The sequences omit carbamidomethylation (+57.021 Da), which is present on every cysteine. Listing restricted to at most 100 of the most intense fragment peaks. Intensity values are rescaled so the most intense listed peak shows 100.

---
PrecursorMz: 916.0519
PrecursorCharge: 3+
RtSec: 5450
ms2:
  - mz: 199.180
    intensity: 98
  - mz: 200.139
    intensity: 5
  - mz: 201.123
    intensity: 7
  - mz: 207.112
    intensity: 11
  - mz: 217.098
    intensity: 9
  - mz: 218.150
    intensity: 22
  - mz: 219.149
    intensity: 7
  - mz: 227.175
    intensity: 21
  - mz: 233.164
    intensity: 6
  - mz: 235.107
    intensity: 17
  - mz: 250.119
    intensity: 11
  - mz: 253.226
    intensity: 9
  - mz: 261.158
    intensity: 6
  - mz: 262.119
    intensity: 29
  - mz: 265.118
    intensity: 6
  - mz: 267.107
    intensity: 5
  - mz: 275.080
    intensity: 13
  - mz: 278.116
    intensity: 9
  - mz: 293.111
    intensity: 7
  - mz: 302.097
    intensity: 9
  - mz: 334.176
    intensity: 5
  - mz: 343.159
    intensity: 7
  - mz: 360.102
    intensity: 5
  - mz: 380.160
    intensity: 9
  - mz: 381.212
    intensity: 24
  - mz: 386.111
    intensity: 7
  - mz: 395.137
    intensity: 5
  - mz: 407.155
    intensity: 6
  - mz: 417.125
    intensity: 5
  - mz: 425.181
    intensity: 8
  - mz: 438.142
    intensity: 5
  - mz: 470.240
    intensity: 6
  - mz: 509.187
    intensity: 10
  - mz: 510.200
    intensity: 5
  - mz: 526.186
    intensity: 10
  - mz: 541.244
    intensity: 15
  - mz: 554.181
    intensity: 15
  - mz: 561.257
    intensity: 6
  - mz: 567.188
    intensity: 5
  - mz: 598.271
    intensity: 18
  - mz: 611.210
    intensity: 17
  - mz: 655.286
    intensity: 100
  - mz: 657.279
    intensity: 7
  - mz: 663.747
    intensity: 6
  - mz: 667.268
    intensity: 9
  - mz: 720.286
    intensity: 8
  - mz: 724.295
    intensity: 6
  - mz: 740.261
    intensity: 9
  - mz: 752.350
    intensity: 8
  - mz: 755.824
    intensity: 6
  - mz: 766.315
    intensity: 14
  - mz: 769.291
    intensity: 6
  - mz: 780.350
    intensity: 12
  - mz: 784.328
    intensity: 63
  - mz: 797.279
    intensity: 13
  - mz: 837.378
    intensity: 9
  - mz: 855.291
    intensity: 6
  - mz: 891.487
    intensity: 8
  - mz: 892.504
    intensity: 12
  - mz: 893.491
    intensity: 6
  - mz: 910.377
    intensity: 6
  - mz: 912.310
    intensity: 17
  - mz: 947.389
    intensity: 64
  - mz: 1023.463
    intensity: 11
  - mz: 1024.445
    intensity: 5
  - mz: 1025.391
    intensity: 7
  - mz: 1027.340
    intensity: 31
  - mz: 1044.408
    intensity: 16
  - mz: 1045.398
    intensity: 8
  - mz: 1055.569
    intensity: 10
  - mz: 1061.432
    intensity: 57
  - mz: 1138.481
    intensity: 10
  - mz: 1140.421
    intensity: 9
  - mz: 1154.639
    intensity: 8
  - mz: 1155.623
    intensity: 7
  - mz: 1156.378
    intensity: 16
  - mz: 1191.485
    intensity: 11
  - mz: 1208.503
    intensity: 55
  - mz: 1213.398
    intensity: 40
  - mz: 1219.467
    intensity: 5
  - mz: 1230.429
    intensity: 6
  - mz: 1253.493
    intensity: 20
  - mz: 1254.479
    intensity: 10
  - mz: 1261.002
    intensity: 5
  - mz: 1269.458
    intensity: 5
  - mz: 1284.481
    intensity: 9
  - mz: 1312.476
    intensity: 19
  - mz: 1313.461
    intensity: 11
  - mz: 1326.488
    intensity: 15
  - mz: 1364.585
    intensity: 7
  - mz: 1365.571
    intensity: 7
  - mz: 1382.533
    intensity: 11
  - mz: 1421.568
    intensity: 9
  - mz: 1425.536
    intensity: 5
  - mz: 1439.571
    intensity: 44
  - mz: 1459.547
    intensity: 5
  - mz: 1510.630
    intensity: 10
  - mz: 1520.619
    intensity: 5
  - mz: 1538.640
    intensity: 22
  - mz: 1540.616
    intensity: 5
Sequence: LIGDDEHGWDDEGVFNYEGGCYAK (prob. 0.99)
Elemental formula: C120H164N30O43S | Calculated mass: 2745.1289 Da | Share of listed intensity explained: 64% | Measured neutral mass: 2745.134 Da | Order taken from the database: G3-H7, A23-K24
Annotation:
- a2, 199.180
- y2-H2O, 200.139
- y2-NH3, 201.123
- internal YA-CO, 207.112
- y2, 218.150
- b2, 227.175
- internal YA, 235.107
- internal NY-CO, 250.119
- internal FN, 262.119
- internal YE-CO, 265.118
- internal EH, 267.107
- internal GGC, 275.080
- internal NY, 278.116
- internal YE, 293.111
- internal DEG, 302.097
- internal DDE, 360.102
- y3, 381.212
- internal CYA, 395.137
- internal NYE, 407.155
- internal GDDE, 417.125
- internal FNY, 425.181
- internal GGCY, 438.142
- y4, 541.244
- y5, 598.271
- y6, 655.286
- b13^2, 720.286
- y7-H2O, 766.315
- b7, 780.350
- y7, 784.328
- b8, 837.378
- precursor-NH3^3, 910.377
- y8, 947.389
- b9, 1023.463
- y9-NH3, 1044.408
- y9, 1061.432
- b10, 1138.481
- y10-NH3, 1191.485
- y10, 1208.503
- b11, 1253.493
- y12, 1364.585
- b12, 1382.533
- b13-H2O, 1421.568
- b13, 1439.571
- b14-H2O, 1520.619
- b14, 1538.640

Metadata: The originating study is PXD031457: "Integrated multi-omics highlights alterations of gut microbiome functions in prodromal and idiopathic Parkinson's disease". Sample details: organism: human gut metagenome; material: feces. Digestion protease: trypsin. The mass spectrometer was Q Exactive HF.